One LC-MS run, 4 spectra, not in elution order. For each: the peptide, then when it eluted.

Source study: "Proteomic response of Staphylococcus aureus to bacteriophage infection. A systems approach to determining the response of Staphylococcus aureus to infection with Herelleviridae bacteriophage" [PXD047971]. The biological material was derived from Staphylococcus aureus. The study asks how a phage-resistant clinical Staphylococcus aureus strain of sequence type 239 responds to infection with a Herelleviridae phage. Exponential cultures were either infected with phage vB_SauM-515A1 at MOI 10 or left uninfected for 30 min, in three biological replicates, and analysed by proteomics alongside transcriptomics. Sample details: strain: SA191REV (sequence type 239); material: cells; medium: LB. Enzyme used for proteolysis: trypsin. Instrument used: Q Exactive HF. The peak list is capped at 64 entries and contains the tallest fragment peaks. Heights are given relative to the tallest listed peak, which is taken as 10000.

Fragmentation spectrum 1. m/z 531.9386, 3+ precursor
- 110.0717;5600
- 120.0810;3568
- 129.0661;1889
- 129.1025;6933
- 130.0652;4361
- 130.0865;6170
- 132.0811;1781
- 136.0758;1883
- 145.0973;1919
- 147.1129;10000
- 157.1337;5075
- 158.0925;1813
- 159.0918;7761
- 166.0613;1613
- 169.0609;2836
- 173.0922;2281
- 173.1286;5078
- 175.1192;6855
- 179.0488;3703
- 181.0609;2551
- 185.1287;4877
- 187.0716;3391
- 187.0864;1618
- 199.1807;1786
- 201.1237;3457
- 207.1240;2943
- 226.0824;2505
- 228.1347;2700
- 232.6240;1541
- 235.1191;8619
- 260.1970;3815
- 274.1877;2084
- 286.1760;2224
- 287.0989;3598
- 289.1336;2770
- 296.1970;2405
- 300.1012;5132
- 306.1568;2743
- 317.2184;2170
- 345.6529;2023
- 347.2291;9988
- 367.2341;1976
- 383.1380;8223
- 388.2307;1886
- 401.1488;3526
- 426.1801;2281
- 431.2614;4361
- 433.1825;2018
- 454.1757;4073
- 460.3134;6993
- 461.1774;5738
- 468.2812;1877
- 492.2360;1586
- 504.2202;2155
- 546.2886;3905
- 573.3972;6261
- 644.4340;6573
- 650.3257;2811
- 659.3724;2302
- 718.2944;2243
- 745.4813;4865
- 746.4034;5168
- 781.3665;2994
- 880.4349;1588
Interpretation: QDPHAWLSLDNGIK, probability 0.99
Peak assignments: immonium H = 110.0717, y_1-H2O = 129.1025, y_1-NH3 = 130.0865, y_1 = 147.1129, immonium W = 159.0918, b_2-H2O = 226.0824, y_2 = 260.1970, int DNG = 287.0989, int PHA = 306.1568, y_3 = 317.2184, y_4 = 431.2614, b_4-NH3 = 461.1774, int PHAW = 492.2360, y_5 = 546.2886, y_6 = 659.3724, b_6-NH3 = 718.2944, y_7 = 746.4034
Probably co-isolated: EGMTAIISIK/2 at m/z 531.80, with b_2 = 187.0716, y_3 = 347.2291, y_4 = 460.3134, y_5 = 573.3972, y_6 = 644.4340, y_7 = 745.4813
RT: 77.9 min

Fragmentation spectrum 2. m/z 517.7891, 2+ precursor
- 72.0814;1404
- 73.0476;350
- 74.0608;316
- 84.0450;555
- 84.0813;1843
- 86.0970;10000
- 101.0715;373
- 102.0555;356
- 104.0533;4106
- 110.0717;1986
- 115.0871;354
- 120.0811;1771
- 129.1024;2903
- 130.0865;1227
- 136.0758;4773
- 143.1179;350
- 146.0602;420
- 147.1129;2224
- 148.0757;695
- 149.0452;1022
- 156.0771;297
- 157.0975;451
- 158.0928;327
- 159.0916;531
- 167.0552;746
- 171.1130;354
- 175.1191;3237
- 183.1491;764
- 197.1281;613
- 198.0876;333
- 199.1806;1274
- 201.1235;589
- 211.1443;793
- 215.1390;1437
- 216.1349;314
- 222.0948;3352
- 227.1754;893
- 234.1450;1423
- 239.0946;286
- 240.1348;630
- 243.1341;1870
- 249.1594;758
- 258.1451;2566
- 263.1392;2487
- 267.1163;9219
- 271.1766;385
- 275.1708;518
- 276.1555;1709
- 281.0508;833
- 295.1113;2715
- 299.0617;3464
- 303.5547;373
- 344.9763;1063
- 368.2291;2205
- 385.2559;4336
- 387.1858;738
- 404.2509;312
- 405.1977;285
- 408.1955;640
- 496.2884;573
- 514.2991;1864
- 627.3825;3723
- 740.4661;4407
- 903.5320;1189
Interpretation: MYLIEPIR, probability 0.99
Peak assignments: immonium E-H2O = 84.0450, immonium L/I = 86.0970, immonium E = 102.0555, immonium M = 104.0533, immonium Y = 136.0758, y_1-NH3 = 158.0928, y_1 = 175.1191, int PI-CO = 183.1491, int LI-CO = 199.1806, int PI = 211.1443, int IE-CO = 215.1390, int LI = 227.1754, int IE = 243.1341, a_2 = 267.1163, y_2-NH3 = 271.1766, b_2 = 295.1113, y_3-NH3 = 368.2291, y_3 = 385.2559, b_3 = 408.1955, y_4-H2O = 496.2884, y_4 = 514.2991, y_5 = 627.3825, y_6 = 740.4661, y_7 = 903.5320
RT: 80.3 min

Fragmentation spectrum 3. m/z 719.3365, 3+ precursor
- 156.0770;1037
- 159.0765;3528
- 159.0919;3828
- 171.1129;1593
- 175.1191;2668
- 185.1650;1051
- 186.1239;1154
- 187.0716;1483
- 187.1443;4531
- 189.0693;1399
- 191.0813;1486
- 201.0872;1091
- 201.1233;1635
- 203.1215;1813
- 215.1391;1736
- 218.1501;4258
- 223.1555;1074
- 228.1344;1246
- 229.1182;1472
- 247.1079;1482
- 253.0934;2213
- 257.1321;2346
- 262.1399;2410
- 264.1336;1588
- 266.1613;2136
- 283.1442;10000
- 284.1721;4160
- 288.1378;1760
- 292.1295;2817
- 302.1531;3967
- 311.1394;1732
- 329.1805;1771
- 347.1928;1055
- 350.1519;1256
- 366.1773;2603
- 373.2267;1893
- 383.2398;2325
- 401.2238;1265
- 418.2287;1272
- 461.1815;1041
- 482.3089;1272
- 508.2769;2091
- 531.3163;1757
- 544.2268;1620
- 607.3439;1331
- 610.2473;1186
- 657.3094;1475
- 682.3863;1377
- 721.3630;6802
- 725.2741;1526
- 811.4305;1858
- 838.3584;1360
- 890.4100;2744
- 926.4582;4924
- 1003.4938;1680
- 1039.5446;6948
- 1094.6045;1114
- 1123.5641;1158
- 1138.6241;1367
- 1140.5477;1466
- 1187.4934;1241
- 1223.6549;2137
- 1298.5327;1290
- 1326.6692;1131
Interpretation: FYQYWLDHIDEDLAEAK, probability 0.99
Peak assignments: immonium W = 159.0919, y_2-NH3 = 201.1233, y_2 = 218.1501, y_5^2+ = 266.1613, a_2 = 283.1442, b_2 = 311.1394, y_3-H2O = 329.1805, y_3 = 347.1928, int LDH = 366.1773, y_4 = 418.2287, y_5 = 531.3163, y_8 = 890.4100, y_9 = 1003.4938, y_10 = 1140.5477
RT: 99.1 min

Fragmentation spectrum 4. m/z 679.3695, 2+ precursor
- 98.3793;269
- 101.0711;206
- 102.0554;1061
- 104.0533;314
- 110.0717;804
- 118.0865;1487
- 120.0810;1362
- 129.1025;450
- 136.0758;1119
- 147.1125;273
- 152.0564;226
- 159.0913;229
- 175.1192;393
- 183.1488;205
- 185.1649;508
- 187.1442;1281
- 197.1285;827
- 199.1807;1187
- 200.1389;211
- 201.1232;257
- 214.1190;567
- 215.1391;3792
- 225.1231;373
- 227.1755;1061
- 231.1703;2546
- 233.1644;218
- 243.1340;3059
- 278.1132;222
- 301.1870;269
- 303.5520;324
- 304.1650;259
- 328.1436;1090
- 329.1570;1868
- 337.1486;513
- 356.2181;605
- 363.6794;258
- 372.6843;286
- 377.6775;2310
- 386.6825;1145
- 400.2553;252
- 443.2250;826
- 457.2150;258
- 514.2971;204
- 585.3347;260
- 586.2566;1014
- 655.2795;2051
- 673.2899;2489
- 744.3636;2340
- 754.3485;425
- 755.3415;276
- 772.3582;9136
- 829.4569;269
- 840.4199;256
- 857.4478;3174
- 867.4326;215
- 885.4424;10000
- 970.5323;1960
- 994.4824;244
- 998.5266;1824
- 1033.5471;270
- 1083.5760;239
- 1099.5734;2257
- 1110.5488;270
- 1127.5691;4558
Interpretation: RGDGAESVIIELV, probability 0.99
Peak assignments: immonium E = 102.0554, y_1 = 118.0865, int II-CO = 199.1807, int IE-CO = 215.1391, int IE-H2O = 225.1231, int II = 227.1755, y_2 = 231.1703, int IE = 243.1340, b_7-H2O^2+ = 328.1436, b_3 = 329.1570, b_7^2+ = 337.1486, int IIE = 356.2181, b_8-H2O^2+ = 377.6775, b_8^2+ = 386.6825, b_9^2+ = 443.2250, b_5 = 457.2150, b_6 = 586.2566, b_7-H2O = 655.2795, b_7 = 673.2899, a_8 = 744.3636, b_8-H2O = 754.3485, b_8 = 772.3582, a_9 = 857.4478, b_9-H2O = 867.4326, b_9 = 885.4424, a_10 = 970.5323, b_10 = 998.5266, a_11 = 1099.5734, b_11-NH3 = 1110.5488, b_11 = 1127.5691
RT: 101.3 min